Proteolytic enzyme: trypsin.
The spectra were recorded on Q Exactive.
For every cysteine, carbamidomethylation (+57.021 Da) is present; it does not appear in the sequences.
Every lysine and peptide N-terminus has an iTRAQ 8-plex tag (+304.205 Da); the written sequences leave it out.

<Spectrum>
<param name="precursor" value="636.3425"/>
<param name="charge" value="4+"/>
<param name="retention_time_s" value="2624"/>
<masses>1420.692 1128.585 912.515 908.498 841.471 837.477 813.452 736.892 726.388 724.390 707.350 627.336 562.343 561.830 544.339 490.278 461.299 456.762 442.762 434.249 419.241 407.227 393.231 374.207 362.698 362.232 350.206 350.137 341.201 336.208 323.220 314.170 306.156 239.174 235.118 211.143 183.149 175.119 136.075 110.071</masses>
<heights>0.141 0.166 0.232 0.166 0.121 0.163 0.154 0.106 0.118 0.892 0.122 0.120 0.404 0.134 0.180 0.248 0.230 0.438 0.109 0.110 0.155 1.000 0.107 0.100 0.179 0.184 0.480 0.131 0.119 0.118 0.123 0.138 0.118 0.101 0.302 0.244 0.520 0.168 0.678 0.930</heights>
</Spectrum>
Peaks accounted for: y1 = 175.119 | y2 = 306.156 | y3 = 419.241 | y4 = 490.278 | y5 = 627.336 | y5^2 = 314.170 | y6 = 724.390 | y6^2 = 362.698 | y7 = 837.477 | y8 = 908.498 | y10 = 1128.585 | y12 = 1420.692 | b1 = 362.232 | b2 = 461.299 | b3 = 562.343 | b4^2 = 350.206 | b5 = 813.452 | b5^2 = 407.227 | b6 = 912.515 | b6^2 = 456.762 | b8^2 = 561.830 | b3-H2O = 544.339 | b4-H2O^2 = 341.201 | internal-PI-CO = 183.149 | internal-PI = 211.143 | internal-PH = 235.118 | internal-PIY = 374.207 | imm(H) = 110.071 | imm(Y) = 136.075
Peptide: GVTHNVPIYEGYALPHAIMR
Match confidence: 99%
Modified residues: only the fixed ones | Cleavage: one end was not made by the enzyme | Stretches of unproven order: P7-I8, Y9-E10, G11-Y12